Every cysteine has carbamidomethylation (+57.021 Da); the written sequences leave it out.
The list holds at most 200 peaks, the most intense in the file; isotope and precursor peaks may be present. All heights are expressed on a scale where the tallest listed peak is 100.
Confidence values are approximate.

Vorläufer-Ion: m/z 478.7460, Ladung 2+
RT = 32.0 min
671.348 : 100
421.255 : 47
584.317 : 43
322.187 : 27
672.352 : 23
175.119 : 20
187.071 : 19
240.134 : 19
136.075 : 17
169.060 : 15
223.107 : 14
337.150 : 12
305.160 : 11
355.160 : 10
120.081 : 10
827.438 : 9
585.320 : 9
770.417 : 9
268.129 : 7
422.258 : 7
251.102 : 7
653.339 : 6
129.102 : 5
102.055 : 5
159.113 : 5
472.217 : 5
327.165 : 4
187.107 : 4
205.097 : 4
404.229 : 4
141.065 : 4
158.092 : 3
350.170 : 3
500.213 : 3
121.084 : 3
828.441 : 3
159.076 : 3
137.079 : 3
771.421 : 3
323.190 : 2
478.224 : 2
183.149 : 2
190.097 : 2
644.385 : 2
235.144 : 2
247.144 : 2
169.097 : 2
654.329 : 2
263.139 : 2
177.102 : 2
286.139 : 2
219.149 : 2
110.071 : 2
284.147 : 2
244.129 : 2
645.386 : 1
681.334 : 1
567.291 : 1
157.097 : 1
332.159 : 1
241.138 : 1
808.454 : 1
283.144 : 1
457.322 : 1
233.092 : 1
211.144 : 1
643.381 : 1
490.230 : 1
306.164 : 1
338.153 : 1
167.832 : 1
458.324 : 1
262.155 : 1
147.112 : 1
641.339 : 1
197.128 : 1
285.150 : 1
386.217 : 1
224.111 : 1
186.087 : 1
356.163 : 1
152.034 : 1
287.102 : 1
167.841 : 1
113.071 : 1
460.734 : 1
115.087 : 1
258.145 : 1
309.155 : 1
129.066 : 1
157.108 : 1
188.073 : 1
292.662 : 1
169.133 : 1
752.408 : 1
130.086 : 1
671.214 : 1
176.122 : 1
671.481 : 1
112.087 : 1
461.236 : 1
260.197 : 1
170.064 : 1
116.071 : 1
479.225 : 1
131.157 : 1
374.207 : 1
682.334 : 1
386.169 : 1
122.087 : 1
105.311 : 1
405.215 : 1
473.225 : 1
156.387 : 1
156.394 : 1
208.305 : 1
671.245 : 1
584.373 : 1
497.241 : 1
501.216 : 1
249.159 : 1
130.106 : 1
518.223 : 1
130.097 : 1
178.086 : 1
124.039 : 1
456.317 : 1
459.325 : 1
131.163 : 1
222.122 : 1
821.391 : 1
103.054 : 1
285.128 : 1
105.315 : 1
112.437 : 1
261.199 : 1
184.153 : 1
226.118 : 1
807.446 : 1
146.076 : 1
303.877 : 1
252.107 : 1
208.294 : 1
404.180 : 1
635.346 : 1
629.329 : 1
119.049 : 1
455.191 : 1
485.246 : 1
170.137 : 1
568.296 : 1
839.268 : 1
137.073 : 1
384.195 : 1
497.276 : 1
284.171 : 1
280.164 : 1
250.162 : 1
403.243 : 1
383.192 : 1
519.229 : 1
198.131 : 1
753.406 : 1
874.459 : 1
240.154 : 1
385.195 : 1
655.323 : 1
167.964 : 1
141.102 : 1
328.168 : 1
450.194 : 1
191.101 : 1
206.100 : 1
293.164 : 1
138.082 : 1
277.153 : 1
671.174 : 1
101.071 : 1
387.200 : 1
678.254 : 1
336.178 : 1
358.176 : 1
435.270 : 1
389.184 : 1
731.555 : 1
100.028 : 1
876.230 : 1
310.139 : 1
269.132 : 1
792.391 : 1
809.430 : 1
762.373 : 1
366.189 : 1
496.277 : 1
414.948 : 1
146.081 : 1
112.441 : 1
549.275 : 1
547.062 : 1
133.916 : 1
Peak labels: {"175.119": "y1", "322.187": "y2", "421.255": "y3", "584.317": "y4", "292.662": "y4++", "671.348": "y5", "336.178": "y5++", "770.417": "y6", "827.438": "y7", "187.071": "b2", "286.139": "b3", "157.108": "y1-H2O", "158.092": "y1-NH3", "305.160": "y2-NH3", "403.243": "y3-H2O", "404.229": "y3-NH3", "567.291": "y4-NH3", "284.147": "y4-NH3++", "653.339": "y5-H2O", "654.329": "y5-NH3", "752.408": "y6-H2O", "809.430": "y7-H2O", "405.215": "y7-H2O++", "169.060": "b2-H2O", "268.129": "b3-H2O", "355.160": "b4-H2O", "518.223": "b5-H2O", "102.055": "a1", "159.076": "a2", "258.145": "a3", "129.102": "internal GV-CO", "157.097": "internal GV", "159.113": "internal VS-CO", "169.097": "internal VS-H2O", "187.107": "internal VS", "219.149": "internal VF-CO", "223.107": "internal SY-CO", "226.118": "internal GVS-H2O", "233.092": "internal SY-H2O", "235.144": "internal YV-CO", "244.129": "internal GVS", "247.144": "internal VF", "251.102": "internal SY", "263.139": "internal YV", "332.159": "internal VSY-H2O", "350.170": "internal VSY", "497.241": "internal SYVF", "112.087": "R-NH3 immonium", "120.081": "F immonium", "136.075": "Y immonium", "130.106": "internal GV-CO isotope", "137.079": "Y immonium isotope", "138.082": "Y immonium 2nd isotope", "170.064": "b2-H2O isotope", "176.122": "y1 isotope", "188.073": "b2 isotope", "224.111": "internal SY-CO isotope", "252.107": "internal SY isotope", "269.132": "b3-H2O isotope", "293.164": "y4++ isotope", "306.164": "y2-NH3 isotope", "323.190": "y2 isotope", "356.163": "b4-H2O isotope", "422.258": "y3 isotope", "519.229": "b5-H2O isotope", "568.296": "y4-NH3 isotope", "585.320": "y4 isotope", "672.352": "y5 isotope", "753.406": "y6-H2O isotope", "771.421": "y6 isotope", "828.441": "y7 isotope"}
ID: EGVSYVFR 0.99
Mods: none; Calculated monoisotopic mass: 955.4763 Da; Precursor error: +1.2 ppm; Explained intensity: 80%; From protein: Myomesin-1 (MYOM1, P52179); Residues: 1107-1114; Organism: Homo sapiens

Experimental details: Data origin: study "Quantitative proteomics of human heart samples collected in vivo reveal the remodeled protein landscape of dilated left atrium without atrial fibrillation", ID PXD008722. Source organism: Homo sapiens. Experimental condition: material: right atrium biopsy; clinical group: mitral valve regurgitation; fraction: 3. The peptides result from digestion with trypsin. MS/MS on Q Exactive, fragmentation by HCD.